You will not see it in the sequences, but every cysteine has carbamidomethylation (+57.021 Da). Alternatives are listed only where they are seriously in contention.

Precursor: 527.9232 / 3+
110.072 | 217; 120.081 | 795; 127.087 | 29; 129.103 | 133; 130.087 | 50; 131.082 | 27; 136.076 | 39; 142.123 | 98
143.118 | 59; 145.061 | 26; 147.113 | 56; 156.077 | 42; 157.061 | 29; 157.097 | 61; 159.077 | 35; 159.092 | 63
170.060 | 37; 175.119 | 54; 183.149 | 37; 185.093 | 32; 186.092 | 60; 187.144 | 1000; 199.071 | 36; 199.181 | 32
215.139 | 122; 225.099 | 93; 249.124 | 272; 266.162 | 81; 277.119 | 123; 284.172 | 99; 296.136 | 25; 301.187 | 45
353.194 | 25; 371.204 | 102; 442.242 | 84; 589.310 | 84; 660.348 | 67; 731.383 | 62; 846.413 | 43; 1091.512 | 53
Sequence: TIFESGTDAAFASHK
Posterior probability: 0.99
Mass error: +0.4 ppm
Matched intensity: 83%
Backbone bonds with an ion: 10 of 14
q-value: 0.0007
Termini: one end was not made by the enzyme
Residues the ladder does not order: T1-I2, F3-E4, S5-T7
Marked peaks: 110.072 immonium H; 120.081 immonium F; 129.103 y1-H2O; 130.087 y1-NH3; 131.082 GT-CO internal; 145.061 SG internal; 147.113 y1; 159.077 GT internal; 187.144 a2; 215.139 b2; 225.099 SH internal; 249.124 FE-CO internal; 266.162 y2-H2O; 277.119 FE internal; 284.172 y2; 296.136 ASH internal; 353.194 y3-H2O; 371.204 y3; 442.242 y4; 589.310 y5; 660.348 y6; 731.383 y7; 846.413 y8; 1091.512 y11

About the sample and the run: Digest: trypsin. For these spectra the fragmentation method was HCD.